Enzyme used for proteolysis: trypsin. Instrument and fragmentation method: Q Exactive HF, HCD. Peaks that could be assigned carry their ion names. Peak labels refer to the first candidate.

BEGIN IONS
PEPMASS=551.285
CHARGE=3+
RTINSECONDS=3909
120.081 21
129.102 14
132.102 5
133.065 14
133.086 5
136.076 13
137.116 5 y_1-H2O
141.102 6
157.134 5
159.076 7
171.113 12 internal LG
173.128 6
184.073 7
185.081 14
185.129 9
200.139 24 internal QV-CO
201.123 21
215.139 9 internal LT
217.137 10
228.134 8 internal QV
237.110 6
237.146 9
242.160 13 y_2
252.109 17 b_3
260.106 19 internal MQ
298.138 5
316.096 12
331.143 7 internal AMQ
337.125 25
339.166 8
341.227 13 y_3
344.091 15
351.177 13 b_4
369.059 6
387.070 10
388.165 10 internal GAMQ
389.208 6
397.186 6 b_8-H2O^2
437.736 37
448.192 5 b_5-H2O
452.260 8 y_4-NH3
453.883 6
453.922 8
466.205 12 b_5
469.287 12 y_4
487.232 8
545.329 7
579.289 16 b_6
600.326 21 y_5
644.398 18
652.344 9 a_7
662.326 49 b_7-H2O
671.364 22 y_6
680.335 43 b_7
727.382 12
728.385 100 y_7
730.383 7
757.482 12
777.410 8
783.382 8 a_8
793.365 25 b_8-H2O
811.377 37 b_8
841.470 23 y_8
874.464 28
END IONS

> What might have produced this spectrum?
1. GGHVDLTMLGAMQVSK(+8) (0.99)

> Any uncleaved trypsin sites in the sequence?
Missed cleavages: none.